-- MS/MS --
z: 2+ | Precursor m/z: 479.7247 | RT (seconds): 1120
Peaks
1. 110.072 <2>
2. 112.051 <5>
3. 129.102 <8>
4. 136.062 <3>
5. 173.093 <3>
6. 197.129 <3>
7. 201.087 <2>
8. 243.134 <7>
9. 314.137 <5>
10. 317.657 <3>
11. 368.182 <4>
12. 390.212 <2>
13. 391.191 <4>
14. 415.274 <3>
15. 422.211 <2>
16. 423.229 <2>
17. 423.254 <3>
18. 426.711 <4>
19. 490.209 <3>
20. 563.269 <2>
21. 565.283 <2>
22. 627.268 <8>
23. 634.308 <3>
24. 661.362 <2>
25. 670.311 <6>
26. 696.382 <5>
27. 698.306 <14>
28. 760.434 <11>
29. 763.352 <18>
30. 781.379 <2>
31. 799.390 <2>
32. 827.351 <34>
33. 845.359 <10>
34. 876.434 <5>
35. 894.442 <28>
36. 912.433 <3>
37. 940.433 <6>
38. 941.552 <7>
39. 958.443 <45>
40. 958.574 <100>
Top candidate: DM[+15.9949]ARHAEI [99%]
Molecular formula: C38H63N13O14S | Calculated mass: 957.4338 Da | Precursor error: +1.1 ppm | Explained intensity: 41% | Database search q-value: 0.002 | From protein: High affinity cGMP-specific 3',5'-cyclic phosphodiesterase 9A (PDE9A, O76083) | Taxon: Homo sapiens | Stretches of unproven order: A3-R4
Assignments: y6 = 696.382 | y7²⁺ = 422.211 | b4 = 490.209 | b5 = 627.268 | b5²⁺ = 314.137 | b6 = 698.306 | b7 = 827.351 | y2-H2O = 243.134 | y7-CH4SO²⁺ = 390.212 | b5-CH4SO = 563.269 | b6-CH4SO = 634.308 | b7-CH4SO = 763.352 | a6 = 670.311 | p = 958.443 | immonium H = 110.072

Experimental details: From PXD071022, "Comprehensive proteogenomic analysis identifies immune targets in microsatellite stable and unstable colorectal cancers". The origin of the sample is Homo sapiens. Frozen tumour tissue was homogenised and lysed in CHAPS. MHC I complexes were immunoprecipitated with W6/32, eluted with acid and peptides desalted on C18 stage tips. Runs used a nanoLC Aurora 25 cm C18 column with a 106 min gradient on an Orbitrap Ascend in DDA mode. Proteolytic digestion was not part of the sample preparation. The instrument in this experiment was Orbitrap Ascend.